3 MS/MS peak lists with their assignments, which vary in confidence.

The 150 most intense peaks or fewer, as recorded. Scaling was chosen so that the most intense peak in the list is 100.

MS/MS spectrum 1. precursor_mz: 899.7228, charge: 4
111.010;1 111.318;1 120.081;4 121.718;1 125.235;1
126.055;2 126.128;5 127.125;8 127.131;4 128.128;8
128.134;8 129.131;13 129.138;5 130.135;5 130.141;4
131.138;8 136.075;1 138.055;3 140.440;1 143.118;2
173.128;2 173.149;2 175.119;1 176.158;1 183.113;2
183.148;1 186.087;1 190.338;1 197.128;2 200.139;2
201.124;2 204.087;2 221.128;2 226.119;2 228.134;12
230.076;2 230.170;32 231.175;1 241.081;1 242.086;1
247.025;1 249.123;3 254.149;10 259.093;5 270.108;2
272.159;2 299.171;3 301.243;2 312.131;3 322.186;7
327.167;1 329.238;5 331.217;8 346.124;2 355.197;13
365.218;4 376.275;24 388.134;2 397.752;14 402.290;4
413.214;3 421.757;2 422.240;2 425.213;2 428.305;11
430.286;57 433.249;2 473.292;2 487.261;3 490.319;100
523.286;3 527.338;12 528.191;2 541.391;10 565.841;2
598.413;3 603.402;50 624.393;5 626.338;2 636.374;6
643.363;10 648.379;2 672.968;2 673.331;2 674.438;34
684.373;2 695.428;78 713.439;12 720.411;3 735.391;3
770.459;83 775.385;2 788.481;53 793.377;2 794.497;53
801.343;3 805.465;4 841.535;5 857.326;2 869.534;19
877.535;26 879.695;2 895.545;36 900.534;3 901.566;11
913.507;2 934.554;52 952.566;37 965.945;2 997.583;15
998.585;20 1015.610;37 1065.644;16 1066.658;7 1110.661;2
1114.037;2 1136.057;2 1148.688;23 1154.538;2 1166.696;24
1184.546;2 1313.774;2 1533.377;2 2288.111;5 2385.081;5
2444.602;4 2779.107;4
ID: [TMT6plex]-TVPPAVTGITFLS[Phospho]GGQSEEEASINLNAINK[TMT6plex]
Estimated confidence: 0.70
Not ruled out: [TMT6plex]-TVPPAVTGITFLSGGQS[Phospho]EEEASINLNAINK[TMT6plex], 0.20; [TMT6plex]-TVPPAVTGITFLSGGQSEEEAS[Phospho]INLNAINK[TMT6plex], 0.10
Protein match: Fructose-bisphosphate aldolase A (ALDOA, P04075); Location: 260-289; Protein's organism: Homo sapiens; Precursor neutral mass: 3594.862 Da
Marked peaks (best match):
- imm. F, 120.08
- tag reporter, 126.13
- tag reporter, 127.13
- tag reporter, 127.13
- tag reporter, 128.13
- tag reporter, 128.13
- tag reporter, 129.13
- tag reporter, 129.14
- tag reporter, 130.14
- tag reporter, 130.14
- tag reporter, 131.14
- internal VT-CO, 173.13
- internal VT-H2O, 183.11
- internal GQ, 186.09
- internal VP, 197.13
- internal IN-CO, 200.14
- internal VT, 201.12
- internal TF-CO, 221.13
- internal IN, 228.13
- whole tag, 230.17
- whole tag M+1, 231.18
- internal EE-H2O, 241.08
- internal TF, 249.12
- internal AVT-H2O, 254.15
- internal EE, 259.09
- internal AVT, 272.16
- internal LNA, 299.17
- b1+, 331.22
- internal SEE, 346.12
- internal VPPA, 365.22
- y1+, 376.28
- internal EEE, 388.13
- a2+, 402.29
- internal NLNA, 413.21
- b2+, 430.29
- y2-NH3+, 473.29
- y2+, 490.32
- internal PPAVTG, 523.29
- b3+, 527.34
- y3+, 603.40
- b4+, 624.39
- y4+, 674.44
- b5+, 695.43
- y5+, 788.48
- b6+, 794.50
- b7-H2O+, 877.54
- b7+, 895.55
- y6+, 901.57
- b8-H2O+, 934.55
- b8+, 952.57
- y7-NH3+, 998.59
- y7+, 1015.61
- b9+, 1065.64
- b10-H2O+, 1148.69
- b10+, 1166.70
- b11+, 1313.77

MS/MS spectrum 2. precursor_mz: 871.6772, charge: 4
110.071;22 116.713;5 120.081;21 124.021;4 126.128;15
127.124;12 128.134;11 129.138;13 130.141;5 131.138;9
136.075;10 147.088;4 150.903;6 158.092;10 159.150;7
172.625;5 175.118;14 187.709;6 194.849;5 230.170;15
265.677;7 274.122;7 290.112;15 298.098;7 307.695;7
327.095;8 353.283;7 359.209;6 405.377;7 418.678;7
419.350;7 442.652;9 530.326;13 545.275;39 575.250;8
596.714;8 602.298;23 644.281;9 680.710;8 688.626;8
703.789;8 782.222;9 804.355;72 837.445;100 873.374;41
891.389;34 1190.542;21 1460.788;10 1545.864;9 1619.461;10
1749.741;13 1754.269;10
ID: [TMT6plex]-EADGSDSLEGFVLC[Carbamidomethyl]HSIAGGTGSGLGSYLLER
Estimated confidence: 0.90
Not ruled out: nothing close
PTMs: a TMT 6/10/11-plex tag on the N-terminus and carbamidomethylation on C14; Molecular formula: C146[13C]4H236N39[15N]O53S; Backbone bonds with an ion: 9 of 31; Precursor neutral mass: 3482.680 Da; Order not shown by the fragments: A2-D3, S5-D6, L8-G10, F11-L25, G26-Y28, L29-E31
Marked peaks:
- imm. H, 110.07
- imm. F, 120.08
- tag reporter, 126.13
- tag reporter, 127.12
- tag reporter, 128.13
- tag reporter, 129.14
- tag reporter, 130.14
- tag reporter, 131.14
- imm. Y, 136.08
- y1-NH3+, 158.09
- y1+, 175.12
- whole tag, 230.17
- internal LC[Carbamidomethyl], 274.12
- internal C[Carbamidomethyl]H, 298.10
- b1+, 359.21
- y4+, 530.33
- b3+, 545.28
- b4+, 602.30
- b6+, 804.36
- y7+, 837.45
- b7-H2O+, 873.37
- b7+, 891.39
- b10+, 1190.54

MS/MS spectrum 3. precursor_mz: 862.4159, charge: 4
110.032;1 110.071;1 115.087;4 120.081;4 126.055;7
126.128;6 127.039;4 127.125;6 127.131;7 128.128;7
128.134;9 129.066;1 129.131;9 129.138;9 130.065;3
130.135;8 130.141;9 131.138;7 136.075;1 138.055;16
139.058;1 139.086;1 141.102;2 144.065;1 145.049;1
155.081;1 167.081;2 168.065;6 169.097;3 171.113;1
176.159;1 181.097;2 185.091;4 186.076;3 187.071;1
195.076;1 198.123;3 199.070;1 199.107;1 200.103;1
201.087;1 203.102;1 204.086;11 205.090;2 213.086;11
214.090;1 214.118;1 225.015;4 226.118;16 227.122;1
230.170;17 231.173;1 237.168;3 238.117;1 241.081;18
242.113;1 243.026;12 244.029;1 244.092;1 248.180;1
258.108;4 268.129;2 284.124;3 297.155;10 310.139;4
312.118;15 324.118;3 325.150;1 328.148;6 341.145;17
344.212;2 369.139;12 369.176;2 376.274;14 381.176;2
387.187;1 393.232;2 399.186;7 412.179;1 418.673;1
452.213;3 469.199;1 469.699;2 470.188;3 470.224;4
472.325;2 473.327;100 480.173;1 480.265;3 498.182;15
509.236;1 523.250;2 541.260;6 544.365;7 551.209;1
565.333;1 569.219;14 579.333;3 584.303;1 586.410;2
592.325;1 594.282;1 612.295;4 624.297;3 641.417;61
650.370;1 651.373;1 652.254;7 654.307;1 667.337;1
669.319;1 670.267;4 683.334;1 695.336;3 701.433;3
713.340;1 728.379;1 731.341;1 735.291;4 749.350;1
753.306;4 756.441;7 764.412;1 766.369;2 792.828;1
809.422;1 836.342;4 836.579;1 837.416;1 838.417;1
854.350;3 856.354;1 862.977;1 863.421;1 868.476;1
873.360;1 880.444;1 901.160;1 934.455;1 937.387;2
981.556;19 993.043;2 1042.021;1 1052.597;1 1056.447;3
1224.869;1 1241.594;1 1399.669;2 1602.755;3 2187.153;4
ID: [Acetyl]-S[Phospho]EAGEATTTTTTTLPQAPTEAAAAAPQDPAPK[TMT6plex]
Estimated confidence: 0.90
Not ruled out: nothing close
PTMs: acetylation on the N-terminus, phosphorylation on S1 and a TMT 6/10/11-plex tag on K32; Molecular formula: C140[13C]4H234N36[15N]O58P; Backbone bonds with an ion: 7 of 31; Protein match: Y-box-binding protein 3 (YBX3, P16989); Location: 2-33; Protein's organism: Homo sapiens; Precursor neutral mass: 3445.634 Da; Order not shown by the fragments: S1-A24, P26-Q27
Marked peaks:
- tag reporter, 126.13
- tag reporter, 127.13
- tag reporter, 127.13
- tag reporter, 128.13
- tag reporter, 128.13
- internal AG, 129.07
- tag reporter, 129.13
- tag reporter, 129.14
- tag reporter, 130.14
- tag reporter, 130.14
- tag reporter, 131.14
- internal AP-CO, 141.10
- internal AP, 169.10
- internal PT-CO, 171.11
- internal PT-H2O, 181.10
- internal DP-CO, 185.09
- internal GE, 187.07
- internal PQ-CO, 198.12
- internal PT, 199.11
- internal QA, 200.10
- internal EA, 201.09
- internal TT, 203.10
- internal DP, 213.09
- internal DP M+1, 214.09
- internal AAA, 214.12
- internal PQ, 226.12
- internal PQ M+1, 227.12
- whole tag, 230.17
- whole tag M+1, 231.17
- y2++, 237.17
- b2-H3PO4+, 241.08
- internal QD, 244.09
- internal EAG, 258.11
- internal DPA, 284.12
- internal PQA, 297.16
- internal PTE-H2O, 310.14
- b3-H3PO4+, 312.12
- internal PTE, 328.15
- internal PQD, 341.15
- b4-H3PO4+, 369.14
- y1+, 376.27
- internal DPAP, 381.18
- internal APTE, 399.19
- internal APQD, 412.18
- internal PTEAA, 470.22
- y2+, 473.33
- b5-H3PO4+, 498.18
- internal PQDPA, 509.24
- internal PTEAAA, 541.26
- y3+, 544.37
- b6-H3PO4+, 569.22
- internal PQAPTE, 624.30
- y4+, 641.42
- b7-H3PO4+, 670.27
- y5+, 756.44
- y7+, 981.56
- y8+, 1052.60

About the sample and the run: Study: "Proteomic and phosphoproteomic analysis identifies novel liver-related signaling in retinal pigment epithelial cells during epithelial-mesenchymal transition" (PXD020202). Sample from Homo sapiens. The peptides result from digestion with trypsin. Mass spectrometer: Q Exactive. The peak lists were processed by MaxQuant, which moves fragments of known charge to their 1+ m/z.